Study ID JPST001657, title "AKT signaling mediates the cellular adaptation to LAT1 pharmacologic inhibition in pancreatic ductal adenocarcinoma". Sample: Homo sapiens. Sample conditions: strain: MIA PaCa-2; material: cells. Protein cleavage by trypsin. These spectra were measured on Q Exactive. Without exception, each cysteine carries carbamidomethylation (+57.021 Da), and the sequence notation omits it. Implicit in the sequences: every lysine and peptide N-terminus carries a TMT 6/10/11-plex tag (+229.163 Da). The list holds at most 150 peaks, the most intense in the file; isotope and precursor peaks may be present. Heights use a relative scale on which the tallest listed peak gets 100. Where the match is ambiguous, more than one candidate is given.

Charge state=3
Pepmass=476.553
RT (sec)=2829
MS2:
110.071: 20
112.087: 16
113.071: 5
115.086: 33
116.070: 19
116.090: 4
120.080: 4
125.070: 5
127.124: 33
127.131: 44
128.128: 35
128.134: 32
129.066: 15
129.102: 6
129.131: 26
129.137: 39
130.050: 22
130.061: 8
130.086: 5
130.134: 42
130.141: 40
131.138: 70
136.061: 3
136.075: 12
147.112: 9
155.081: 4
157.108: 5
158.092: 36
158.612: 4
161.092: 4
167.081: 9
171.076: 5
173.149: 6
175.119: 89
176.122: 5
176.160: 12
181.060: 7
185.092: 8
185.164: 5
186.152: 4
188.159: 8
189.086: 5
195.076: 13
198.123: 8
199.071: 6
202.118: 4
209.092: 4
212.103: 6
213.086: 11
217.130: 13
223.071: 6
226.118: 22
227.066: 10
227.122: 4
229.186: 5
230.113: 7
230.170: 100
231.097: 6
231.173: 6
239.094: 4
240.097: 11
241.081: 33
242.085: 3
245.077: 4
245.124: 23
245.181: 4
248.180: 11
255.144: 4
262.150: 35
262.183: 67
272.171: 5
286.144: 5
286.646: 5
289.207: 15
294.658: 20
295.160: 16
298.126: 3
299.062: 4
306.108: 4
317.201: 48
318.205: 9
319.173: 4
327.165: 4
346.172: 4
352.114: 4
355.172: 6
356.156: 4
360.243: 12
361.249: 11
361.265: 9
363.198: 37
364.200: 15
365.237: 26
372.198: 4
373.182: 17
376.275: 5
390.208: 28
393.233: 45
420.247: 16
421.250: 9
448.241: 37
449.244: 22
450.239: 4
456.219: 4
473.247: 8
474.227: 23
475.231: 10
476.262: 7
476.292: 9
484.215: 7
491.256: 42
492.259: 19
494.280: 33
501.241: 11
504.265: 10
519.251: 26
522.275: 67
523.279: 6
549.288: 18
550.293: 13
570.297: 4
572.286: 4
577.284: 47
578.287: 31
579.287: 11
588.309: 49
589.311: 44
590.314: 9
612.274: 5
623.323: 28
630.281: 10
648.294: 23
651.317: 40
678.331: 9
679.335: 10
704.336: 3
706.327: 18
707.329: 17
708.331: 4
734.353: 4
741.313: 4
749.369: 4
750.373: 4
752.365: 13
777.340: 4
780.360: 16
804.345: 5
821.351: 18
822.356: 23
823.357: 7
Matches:
#1 YEEEEEQSR (99%)
Modified residues: only the fixed ones | Calculated monoisotopic mass: 1426.6415 Da | Explained intensity: 45% | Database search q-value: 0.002 | Order taken from the database: none
Marked peaks:
intact tag	230.170
y1	175.119
reporter ion	131.138
b2	522.275
b1	393.233
reporter ion	127.131
reporter ion	130.134
b3	651.317
reporter ion	130.141
reporter ion	129.137
y1-NH3	158.092
reporter ion	128.128
y2	262.150
reporter ion	127.124
a2	494.280
reporter ion	128.134
a3	623.323
y3	390.208
reporter ion	129.131
y4	519.251
a1	365.237
y2-NH3	245.124
y5	648.294
y3-NH3	373.182
b4	780.360
immonium R-NH3	112.087
a4	752.365
immonium Y	136.075
y4-H2O	501.241
y5-H2O	630.281
b2-H2O	504.265
b2 13C	523.279
intact tag 13C	231.173
y1-H2O	157.108
y1 13C	176.122
y3-H2O	372.198
y6	777.340